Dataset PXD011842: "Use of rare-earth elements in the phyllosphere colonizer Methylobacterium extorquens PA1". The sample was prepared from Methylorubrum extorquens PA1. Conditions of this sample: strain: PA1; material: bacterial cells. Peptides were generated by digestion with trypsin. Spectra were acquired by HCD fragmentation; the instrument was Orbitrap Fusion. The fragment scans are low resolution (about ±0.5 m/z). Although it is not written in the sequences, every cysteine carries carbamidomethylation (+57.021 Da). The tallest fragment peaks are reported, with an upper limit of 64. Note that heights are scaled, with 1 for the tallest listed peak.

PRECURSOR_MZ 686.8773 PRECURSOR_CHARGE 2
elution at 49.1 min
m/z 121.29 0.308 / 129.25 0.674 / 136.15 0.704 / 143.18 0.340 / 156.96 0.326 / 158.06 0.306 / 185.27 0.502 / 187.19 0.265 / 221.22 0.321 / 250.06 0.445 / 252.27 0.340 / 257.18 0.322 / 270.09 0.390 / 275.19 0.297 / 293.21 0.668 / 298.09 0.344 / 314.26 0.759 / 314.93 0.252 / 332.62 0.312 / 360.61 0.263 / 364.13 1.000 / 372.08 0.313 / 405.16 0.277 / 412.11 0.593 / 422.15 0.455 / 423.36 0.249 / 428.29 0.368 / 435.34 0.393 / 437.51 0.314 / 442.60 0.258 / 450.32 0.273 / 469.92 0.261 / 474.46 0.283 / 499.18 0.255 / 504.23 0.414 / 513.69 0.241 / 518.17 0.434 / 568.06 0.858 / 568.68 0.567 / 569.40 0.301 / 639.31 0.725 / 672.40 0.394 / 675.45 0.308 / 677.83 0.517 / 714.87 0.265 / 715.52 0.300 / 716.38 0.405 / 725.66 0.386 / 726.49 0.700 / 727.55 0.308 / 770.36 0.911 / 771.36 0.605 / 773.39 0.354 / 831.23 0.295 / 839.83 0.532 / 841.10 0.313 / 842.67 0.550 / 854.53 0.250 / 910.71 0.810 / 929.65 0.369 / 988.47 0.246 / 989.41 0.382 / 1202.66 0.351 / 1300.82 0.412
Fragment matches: 129.25 = y1-H2O, 136.15 = Y immonium, 143.18 = a2, 257.18 = y2-H2O, 275.19 = y2, 364.13 = y7++, 568.68 = y5, 639.31 = y6, 677.83 = parent-H2O++, 726.49 = y7, 727.55 = y7 isotope, 839.83 = y8, 910.71 = y9, 1202.66 = y11
Top hit: AVYEALSAPPVQK
Reliability: very high
Modified residues: none
Chemical formula: C63H101N15O19
Calculated monoisotopic mass: 1371.7398 Da
Precursor mass error: +0.2 ppm
Intensity explained: 29%
Bonds covered: 7 of 12
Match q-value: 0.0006
Observed mass: 1371.740 Da
Order not shown by the fragments: A1-V2, Y3-E4, P9-V11, Q12-K13